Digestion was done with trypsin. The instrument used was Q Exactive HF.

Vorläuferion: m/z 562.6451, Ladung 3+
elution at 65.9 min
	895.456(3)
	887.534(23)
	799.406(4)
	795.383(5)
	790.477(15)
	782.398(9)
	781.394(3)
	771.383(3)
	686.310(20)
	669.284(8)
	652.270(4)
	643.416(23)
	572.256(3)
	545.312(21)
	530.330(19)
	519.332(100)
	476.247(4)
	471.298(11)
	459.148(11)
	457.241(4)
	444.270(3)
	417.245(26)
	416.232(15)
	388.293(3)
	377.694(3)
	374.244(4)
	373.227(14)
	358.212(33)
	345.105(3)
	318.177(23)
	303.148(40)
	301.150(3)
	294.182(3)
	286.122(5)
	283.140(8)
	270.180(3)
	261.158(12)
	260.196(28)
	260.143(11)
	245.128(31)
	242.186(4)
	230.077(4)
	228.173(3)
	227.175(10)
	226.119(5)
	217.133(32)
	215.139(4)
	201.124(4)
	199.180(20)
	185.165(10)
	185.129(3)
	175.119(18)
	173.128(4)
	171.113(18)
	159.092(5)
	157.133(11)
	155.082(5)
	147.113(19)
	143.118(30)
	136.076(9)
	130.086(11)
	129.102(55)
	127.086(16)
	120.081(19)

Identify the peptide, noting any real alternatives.
VKNDDNIPFLLVGNK (99%)

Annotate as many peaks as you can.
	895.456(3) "?"
	887.534(23) "y8"
	799.406(4) "?"
	795.383(5) "?"
	790.477(15) "y7"
	782.398(9) "?"
	781.394(3) "?"
	771.383(3) "?"
	686.310(20) "b6"
	669.284(8) "b6-NH3"
	652.270(4) "?"
	643.416(23) "y6"
	572.256(3) "?"
	545.312(21) "?"
	530.330(19) "y5"
	519.332(100) "?"
	476.247(4) "?"
	471.298(11) "int(IPFL)"
	459.148(11) "int(NDDN)"
	457.241(4) "b4"
	444.270(3) "y8 2+"
	417.245(26) "y4"
	416.232(15) "?"
	388.293(3) "?"
	377.694(3) "?"
	374.244(4) "int(FLL)"
	373.227(14) "?"
	358.212(33) "int(IPF)"
	345.105(3) "int(NDD)"
	318.177(23) "y3"
	303.148(40) "?"
	301.150(3) "y3-NH3"
	294.182(3) "?"
	286.122(5) "?"
	283.140(8) "?"
	270.180(3) "int(LVG)"
	261.158(12) "y2"
	260.196(28) "?"
	260.143(11) "?"
	245.128(31) "?"
	242.186(4) "?"
	230.077(4) "?"
	228.173(3) "b2"
	227.175(10) "?"
	226.119(5) "?"
	217.133(32) "?"
	215.139(4) "?"
	201.124(4) "?"
	199.180(20) "?"
	185.165(10) "?"
	185.129(3) "?"
	175.119(18) "?"
	173.128(4) "?"
	171.113(18) "?"
	159.092(5) "?"
	157.133(11) "?"
	155.082(5) "?"
	147.113(19) "y1"
	143.118(30) "?"
	136.076(9) "?"
	130.086(11) "y1-NH3"
	129.102(55) "y1-H2O"
	127.086(16) "?"
	120.081(19) "imm(F)"

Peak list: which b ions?
b2, b4 and b6.

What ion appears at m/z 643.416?
The peak at m/z 643.416 belongs to y6, i.e. the last 6 residues (LLVGNK), charge 1+.